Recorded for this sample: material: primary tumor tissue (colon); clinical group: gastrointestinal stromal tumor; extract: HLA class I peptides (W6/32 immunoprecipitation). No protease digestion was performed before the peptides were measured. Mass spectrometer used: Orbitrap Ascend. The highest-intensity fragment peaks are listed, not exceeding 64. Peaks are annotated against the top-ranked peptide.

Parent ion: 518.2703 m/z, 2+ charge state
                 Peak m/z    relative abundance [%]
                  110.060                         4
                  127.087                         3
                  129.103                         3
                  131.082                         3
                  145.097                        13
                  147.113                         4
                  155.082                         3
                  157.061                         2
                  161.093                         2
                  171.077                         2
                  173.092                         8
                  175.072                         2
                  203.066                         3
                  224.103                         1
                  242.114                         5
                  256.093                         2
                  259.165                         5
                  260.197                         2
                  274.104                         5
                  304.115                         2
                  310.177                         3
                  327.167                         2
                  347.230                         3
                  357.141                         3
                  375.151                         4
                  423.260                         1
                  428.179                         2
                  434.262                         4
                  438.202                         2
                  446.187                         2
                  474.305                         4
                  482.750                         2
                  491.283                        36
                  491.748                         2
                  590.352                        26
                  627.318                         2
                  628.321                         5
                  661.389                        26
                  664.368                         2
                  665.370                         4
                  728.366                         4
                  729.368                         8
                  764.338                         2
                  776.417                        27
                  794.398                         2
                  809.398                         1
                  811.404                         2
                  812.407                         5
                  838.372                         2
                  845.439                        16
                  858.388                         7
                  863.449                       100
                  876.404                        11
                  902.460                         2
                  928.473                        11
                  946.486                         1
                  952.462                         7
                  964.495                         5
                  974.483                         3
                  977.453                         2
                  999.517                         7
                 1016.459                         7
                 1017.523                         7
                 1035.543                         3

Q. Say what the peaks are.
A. y1-18 129.10, a2 145.10, y1 147.11, b2-18 155.08, int. SS-18 157.06, b2 173.09, int. SS 175.07, int. SD 203.07, b3-18 242.11, int. SDA-18 256.09, y2 260.20, int. SDA 274.10, int. TSD 304.12, y3 347.23, b4-18 357.14, b4 375.15, b5-18 428.18, y4 434.26, b5 446.19, y10(2+) 482.75, y5 491.28, y6 590.35, y7 661.39, y8 776.42, y9-18 845.44, y9 863.45, y10-18 946.49, y10 964.50

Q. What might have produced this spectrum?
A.
#1 ATSDAVGSSLK (99%)

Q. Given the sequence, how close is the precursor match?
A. The error is +1.6 ppm, given a calculated m/z of 518.2695.

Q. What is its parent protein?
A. SET-binding protein (SETBP1, Q9Y6X0), residues 1386 to 1396.

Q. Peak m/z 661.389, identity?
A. You are looking at y7 at m/z 661.389, which corresponds to the last 7 residues (AVGSSLK), charge 1+.